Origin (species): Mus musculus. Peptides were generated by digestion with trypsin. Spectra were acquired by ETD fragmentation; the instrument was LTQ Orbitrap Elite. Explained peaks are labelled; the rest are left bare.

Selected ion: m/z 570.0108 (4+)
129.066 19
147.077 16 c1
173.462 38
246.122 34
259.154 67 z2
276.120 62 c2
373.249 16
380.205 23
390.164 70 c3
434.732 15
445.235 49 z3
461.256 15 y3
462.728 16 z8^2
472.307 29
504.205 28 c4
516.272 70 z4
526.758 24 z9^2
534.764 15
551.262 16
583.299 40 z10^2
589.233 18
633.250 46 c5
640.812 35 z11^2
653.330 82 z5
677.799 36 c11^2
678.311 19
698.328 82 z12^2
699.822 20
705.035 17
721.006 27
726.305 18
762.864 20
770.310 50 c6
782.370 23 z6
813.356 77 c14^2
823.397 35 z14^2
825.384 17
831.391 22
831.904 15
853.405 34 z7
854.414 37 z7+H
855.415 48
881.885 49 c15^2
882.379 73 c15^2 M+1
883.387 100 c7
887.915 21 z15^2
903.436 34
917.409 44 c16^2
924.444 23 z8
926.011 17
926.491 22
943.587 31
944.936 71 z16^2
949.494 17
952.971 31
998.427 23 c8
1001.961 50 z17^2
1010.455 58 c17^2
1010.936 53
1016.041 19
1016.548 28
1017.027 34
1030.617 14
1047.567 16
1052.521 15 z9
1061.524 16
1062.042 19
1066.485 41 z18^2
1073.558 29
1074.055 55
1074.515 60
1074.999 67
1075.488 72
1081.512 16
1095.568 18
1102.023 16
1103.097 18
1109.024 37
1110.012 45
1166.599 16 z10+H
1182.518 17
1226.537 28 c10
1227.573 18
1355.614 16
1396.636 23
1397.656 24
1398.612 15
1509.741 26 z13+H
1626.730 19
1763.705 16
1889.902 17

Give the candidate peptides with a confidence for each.
EENNEHLDDLQAAEHAWQK, probability 99%

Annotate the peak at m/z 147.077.
At m/z 147.077 the ion is c1, which denotes the first residue (E), charge 1+.

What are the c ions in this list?
c1, c2, c3, c4, c5, c6, c7, c8, c10, c11, c14, c15, c16 and c17.

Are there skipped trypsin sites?
The peptide contains none.

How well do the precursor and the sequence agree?
That is an error of +2.1 ppm, since the calculated m/z is 570.0096.